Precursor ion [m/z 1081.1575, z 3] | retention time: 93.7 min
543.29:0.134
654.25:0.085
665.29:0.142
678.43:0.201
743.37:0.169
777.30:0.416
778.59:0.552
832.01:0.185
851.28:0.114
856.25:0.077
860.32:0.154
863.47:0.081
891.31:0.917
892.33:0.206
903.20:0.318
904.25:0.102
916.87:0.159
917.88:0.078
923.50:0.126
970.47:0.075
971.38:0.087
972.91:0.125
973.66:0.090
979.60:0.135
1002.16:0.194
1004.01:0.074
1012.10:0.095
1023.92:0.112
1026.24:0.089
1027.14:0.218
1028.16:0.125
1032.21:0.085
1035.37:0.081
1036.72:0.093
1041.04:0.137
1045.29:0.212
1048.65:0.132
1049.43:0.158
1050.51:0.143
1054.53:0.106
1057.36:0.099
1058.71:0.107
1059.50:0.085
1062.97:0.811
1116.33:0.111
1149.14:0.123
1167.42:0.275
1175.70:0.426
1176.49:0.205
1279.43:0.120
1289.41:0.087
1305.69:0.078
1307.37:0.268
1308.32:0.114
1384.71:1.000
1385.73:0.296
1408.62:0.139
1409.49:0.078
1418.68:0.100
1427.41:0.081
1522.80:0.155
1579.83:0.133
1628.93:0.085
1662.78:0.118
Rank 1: [+229.1629]-C[+57.0215]SSTLLPGAYENGPEEGTFVC[+57.0215]AEHC[+57.0215]AR
Estimated probability: 99%
Also possible: none in contention
Mods: a TMT 6/10/11-plex tag on the N-terminus, carbamidomethylation on C1, carbamidomethylation on C21 and carbamidomethylation on C25; Monoisotopic mass: 3240.4477 Da; Error: +0.9 ppm; Cleavages seen: 15 of 26; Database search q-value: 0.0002; Species: Homo sapiens; Measured neutral mass: 3240.451 Da; Order not shown by the fragments: C1-T4, P7-G8, P14-E16, G17-T18, A22-E23, C25-R27
Fragment ions: 543.29 is y4, 743.37 is y6 +AE, 903.20 is y7 +C[+57.0215], 1002.16 is y8 +V, 1149.14 is y9 +F, 1307.37 is y11 +GT, 1662.78 is y14 +PEE, 832.01 is y14++, 860.32 is y15++ +G, 1062.97 is y18++ +YEN, 1175.70 is y21++ +PGA, 665.29 is b4, 891.31 is b6 +LL, 1045.29 is b8 +PG, 1116.33 is b9 +A, 1279.43 is b10 +Y, 1408.62 is b11 +E, 1522.80 is b12 +N, 1579.83 is b13 +G, 1418.68 is b24++, 970.47 is b7-H2O, 654.25 is y11++ or y5-H2O, 1289.41 is y11-H2O or y23++, 892.33 is b6 iso1, 904.25 is y7 iso1, 1308.32 is y11 iso1, 1409.49 is b11 iso1

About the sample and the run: Species of origin: Homo sapiens. Experimental condition: run type: fraction series; material: hiPSC-derived pancreatic endocrine cells and adult pancreatic islets (mixed in TMT pool); extract: basic pH reversed-phase peptide fraction. The protease used was trypsin. Setup: Orbitrap Fusion, CID. Fragment m/z values are accurate only to about 0.5.